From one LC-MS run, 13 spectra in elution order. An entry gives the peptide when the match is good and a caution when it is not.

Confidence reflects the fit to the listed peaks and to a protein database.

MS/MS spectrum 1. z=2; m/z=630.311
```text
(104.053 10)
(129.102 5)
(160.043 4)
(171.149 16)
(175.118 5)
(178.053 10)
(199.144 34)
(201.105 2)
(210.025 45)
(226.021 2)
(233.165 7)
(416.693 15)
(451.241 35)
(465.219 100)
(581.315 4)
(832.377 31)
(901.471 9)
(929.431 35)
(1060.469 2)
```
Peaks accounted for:
104.053 imm(M)
171.149 a2+
175.118 y1+
199.144 b2+
416.693 y8++
465.219 y9++
832.377 y8+
929.431 y9+
1060.469 y10+
Best hit: VVMPPSSDEAAR as its M+1 isotope
Confidence in the match: about even
Other candidates: VVMPPASDESAR as its M+1 isotope, less likely
More than one sequence is compatible with the scan.

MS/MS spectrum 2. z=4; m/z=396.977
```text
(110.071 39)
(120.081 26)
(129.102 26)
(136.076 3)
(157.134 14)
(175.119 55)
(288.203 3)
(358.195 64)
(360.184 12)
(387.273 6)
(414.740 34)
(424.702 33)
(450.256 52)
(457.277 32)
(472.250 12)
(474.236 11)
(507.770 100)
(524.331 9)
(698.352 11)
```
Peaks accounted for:
120.081 b2-H2O++
175.119 y1+
358.195 y6++
414.740 y7++
450.256 y8++
457.277 b4+
472.250 y4+
507.770 y9++
698.352 y6-NH3+
Best hit: KQSILDAISRPAER as its M+1 isotope
Confidence in the match: almost certain
Order taken from the database: K1-I4, S9-R10, P11-E13

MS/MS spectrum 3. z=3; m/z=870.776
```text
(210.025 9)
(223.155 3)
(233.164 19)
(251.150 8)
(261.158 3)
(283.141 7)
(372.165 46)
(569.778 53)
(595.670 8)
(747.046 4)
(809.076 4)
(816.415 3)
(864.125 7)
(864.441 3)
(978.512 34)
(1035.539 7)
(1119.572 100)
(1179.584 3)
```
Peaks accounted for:
283.141 int(PAN)
372.165 b3+
816.415 y15++
864.441 precursor-H2O+++
978.512 y18++
1035.539 y19++
1119.572 y21++
Best hit: NAWPANPQVETATDKAVGQVQTQR as its M+1 isotope
Confidence in the match: about even

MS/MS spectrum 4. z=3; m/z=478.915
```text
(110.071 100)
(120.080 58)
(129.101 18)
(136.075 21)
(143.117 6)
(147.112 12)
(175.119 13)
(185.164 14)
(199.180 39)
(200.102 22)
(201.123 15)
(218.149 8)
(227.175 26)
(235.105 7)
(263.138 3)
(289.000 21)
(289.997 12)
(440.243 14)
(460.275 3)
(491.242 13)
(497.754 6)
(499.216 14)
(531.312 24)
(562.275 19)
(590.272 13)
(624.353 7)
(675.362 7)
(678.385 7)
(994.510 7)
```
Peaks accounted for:
120.080 imm(F)
129.101 y1-H2O+
147.112 y1+
200.102 b2+
201.123 y2-NH3+
218.149 y2+
460.275 y4+
531.312 y5+
678.385 y6+
Best hit: AQIEAGADFAEIAK as its M+1 isotope
Confidence in the match: highly likely
Order taken from the database: A1-Q2, I3-D8, E11-I12

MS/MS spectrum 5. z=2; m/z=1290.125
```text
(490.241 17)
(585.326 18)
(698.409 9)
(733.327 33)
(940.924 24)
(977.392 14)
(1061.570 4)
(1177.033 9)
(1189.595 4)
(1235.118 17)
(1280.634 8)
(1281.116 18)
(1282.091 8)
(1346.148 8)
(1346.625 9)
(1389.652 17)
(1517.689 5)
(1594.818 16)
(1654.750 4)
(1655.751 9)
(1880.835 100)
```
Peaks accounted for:
490.241 y3+
585.326 b6+
698.409 b7+
733.327 y5+
940.924 y15++
977.392 y7+
1061.570 b10+
1281.116 precursor-NH3++
1517.689 y12+
1654.750 y13+
1655.751 y13+ iso1
1880.835 y15+
Best hit: LLTGAELPEHQAEVIEDQDWER as its M+1 isotope
Confidence in the match: about even
Other candidates: LLTADALPEHQAEVIEDQDWER as its M+1 isotope, about even
More than one sequence is compatible with the scan.

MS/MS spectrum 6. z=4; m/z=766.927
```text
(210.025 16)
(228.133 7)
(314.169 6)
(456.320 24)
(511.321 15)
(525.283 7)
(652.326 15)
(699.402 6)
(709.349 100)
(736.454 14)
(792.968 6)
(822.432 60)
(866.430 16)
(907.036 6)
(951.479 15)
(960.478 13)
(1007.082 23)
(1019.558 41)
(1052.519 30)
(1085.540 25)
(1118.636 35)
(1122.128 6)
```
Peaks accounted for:
652.326 y6+
709.349 y7+
822.432 y8+
907.036 b16++
951.479 y9+
1052.519 y10+
1085.540 y20-H2O++
Best hit: LVLRPLLASHKQDIIDQATEIGTADFAK as its M+1 isotope
Confidence in the match: highly likely
Order taken from the database: L1-D16, Q17-A18, T23-K28

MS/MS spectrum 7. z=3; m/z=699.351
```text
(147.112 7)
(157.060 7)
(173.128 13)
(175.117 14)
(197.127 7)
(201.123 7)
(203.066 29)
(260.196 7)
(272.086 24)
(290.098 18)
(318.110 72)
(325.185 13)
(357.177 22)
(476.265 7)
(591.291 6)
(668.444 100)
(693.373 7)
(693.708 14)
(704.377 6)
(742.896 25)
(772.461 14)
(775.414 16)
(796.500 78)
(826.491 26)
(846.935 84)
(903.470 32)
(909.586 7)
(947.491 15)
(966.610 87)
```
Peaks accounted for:
147.112 y1+
203.066 b2+
260.196 y2+
272.086 b3-H2O+
290.098 b3+
846.935 y15++
903.470 y16++
Best hit: SDSISFRPMTEADLDAVLK as its M+1 isotope
Confidence in the match: highly likely
Order taken from the database: S1-D2, S5-V17

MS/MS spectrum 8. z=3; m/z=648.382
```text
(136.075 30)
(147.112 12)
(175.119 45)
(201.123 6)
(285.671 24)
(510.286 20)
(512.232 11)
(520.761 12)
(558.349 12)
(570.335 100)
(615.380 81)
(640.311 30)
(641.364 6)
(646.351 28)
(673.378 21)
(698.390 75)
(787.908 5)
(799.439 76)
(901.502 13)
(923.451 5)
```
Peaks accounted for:
175.119 y1+
285.671 y5++
570.335 y5+
641.364 y6+
698.390 y7+
799.439 y8+
Best hit: LPGKLGLFFGLTGAPINAR as its M+1 isotope
Confidence in the match: highly likely
Order taken from the database: L1-L11, P15-A18

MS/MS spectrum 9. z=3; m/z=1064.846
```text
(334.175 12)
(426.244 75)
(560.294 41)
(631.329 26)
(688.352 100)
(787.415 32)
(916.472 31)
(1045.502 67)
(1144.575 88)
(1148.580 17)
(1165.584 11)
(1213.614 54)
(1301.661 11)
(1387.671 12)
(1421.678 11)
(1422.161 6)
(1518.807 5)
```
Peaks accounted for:
334.175 b3+
560.294 y5+
631.329 y6+
688.352 y7+
787.415 y8+
916.472 y9+
1045.502 y10+
1144.575 y11+
1387.671 y14+
Best hit: GLYPPPPGASPYM(+15.99)GLEC(+57.02)SGVVEEVGAGAAWR as its M+2 isotope
Confidence in the match: highly likely
Order taken from the database: G1-Y3, P4-C17, S18-V20, G27-R31

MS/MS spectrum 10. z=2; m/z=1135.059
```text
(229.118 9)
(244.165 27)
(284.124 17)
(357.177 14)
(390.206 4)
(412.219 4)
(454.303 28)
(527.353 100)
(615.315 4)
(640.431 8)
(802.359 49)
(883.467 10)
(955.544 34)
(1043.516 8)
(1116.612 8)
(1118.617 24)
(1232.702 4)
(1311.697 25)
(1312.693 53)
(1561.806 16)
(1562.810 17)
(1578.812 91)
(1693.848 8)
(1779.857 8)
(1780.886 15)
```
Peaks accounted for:
357.177 b4+
527.353 y5+
640.431 y6+
955.544 y9+
1118.617 y10+
1561.806 y14+
1562.810 y14+ iso1
1779.857 y16+
Best hit: AGIDMSMNDTLYGEELPGLLK as its M+2 isotope
Confidence in the match: highly likely
Order taken from the database: A1-D4, S6-M7, N8-L11, G13-E15, P17-K21

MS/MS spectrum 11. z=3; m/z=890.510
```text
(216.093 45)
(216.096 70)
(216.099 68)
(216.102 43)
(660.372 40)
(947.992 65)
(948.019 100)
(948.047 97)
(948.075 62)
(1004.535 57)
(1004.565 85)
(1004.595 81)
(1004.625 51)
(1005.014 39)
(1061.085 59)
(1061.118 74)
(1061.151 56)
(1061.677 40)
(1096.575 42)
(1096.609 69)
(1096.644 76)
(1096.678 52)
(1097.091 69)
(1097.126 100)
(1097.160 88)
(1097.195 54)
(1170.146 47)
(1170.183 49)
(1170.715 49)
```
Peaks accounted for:
216.099 b3+
660.372 b7+
948.047 y17++
1004.565 y18++
1061.118 y19++
1096.644 y20++
1170.183 y21++
Best hit: SGALFALILGDDELAKQEIGLKPLR as its M+2 isotope
Confidence in the match: highly likely
Order taken from the database: S1-A3, L9-R25

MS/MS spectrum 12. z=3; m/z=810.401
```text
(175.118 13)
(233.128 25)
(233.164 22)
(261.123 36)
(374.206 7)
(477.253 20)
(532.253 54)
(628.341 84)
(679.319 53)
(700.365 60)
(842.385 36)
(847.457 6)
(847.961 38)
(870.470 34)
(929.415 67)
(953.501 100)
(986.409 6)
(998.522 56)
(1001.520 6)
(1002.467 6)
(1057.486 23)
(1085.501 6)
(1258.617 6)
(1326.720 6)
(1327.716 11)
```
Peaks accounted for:
175.118 y1+
233.164 a2+
532.253 y4+
628.341 b7+
679.319 y5+
842.385 y6+
929.415 y7+
1001.520 b10+
1057.486 y8+
1258.617 b13+
Best hit: FIGVGGPLMEAEGLQSYFPMER as its M+1 isotope
Confidence in the match: highly likely
Order taken from the database: F1-P7, L8-E10, A11-G13, P19-E21

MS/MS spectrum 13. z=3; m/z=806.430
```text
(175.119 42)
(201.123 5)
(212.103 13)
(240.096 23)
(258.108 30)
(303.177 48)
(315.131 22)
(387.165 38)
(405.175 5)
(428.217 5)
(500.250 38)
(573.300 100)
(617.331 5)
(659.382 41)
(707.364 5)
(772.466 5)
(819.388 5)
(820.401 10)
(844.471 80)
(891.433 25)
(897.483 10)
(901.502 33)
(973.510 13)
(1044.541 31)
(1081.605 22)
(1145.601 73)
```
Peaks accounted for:
175.119 y1+
201.123 int(IS)
212.103 int(PN)
240.096 b2-H2O+
258.108 b2+
387.165 b3-H2O+
405.175 b3+
428.217 int(ELAN)
500.250 b4-H2O+
573.300 y10++
617.331 b5+
659.382 y6+
707.364 y13++
772.466 y7+
901.502 y8+
1081.605 y10-CH4SO+
1145.601 y10+
Best hit: EQFLVISALGPNPM(+15.99)ELANVLSR as its M+3 isotope
Confidence in the match: highly likely
Order taken from the database: E1-Q2, L4-V5, I6-L9, G10-N12, P13-M14, A17-S21

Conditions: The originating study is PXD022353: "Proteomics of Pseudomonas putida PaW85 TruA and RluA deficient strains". organism=Pseudomonas putida KT2440. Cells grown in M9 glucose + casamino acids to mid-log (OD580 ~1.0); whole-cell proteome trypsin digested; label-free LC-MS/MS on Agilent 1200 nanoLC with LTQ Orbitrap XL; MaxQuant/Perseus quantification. Conditions of this sample: strain: PaW85 (KT2440 isogenic); material: whole cells; genotype: truA deletion; medium: M9 glucose + casamino acids; time: mid-log phase. Protease: trypsin. The mass spectrometer was LTQ Orbitrap XL.